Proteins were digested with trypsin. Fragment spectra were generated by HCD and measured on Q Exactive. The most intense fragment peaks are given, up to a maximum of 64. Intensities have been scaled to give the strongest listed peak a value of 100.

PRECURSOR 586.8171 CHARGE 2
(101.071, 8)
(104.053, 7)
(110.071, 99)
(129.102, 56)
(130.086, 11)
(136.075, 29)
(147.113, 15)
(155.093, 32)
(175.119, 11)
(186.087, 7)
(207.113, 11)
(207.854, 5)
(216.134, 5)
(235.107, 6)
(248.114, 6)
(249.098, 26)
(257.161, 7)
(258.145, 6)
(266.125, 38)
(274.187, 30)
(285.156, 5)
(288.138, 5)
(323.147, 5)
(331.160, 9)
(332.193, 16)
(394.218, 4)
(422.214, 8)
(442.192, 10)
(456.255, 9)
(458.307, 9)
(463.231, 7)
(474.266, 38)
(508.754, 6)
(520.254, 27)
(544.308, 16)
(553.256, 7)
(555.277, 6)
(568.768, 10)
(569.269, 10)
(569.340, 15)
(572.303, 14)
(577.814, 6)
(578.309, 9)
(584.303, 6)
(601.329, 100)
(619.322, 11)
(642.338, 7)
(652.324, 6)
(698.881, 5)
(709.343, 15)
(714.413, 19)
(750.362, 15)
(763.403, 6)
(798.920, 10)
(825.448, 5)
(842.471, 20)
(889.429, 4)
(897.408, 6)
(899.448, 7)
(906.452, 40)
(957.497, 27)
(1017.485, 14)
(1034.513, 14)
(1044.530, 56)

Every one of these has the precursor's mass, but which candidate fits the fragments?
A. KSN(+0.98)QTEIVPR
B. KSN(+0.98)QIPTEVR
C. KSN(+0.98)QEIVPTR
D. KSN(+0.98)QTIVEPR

Candidate B.

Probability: 99%
Ions assigned:
m/z 101.071: Imm-Q
m/z 175.119: y1
m/z 216.134: b2
m/z 257.161: y2-NH3
m/z 274.187: y2
m/z 331.160: b3
m/z 442.192: b4-NH3
m/z 544.308: a5
m/z 555.277: b5-NH3
m/z 572.303: b5
m/z 577.814: parent-H2O 2+
m/z 578.309: parent-NH3 2+
m/z 584.303: y5-NH3
m/z 601.329: y5
m/z 652.324: b6-NH3
m/z 714.413: y6
m/z 825.448: y7-NH3
m/z 842.471: y7
m/z 899.448: b8
m/z 957.497: y8
m/z 1044.530: y9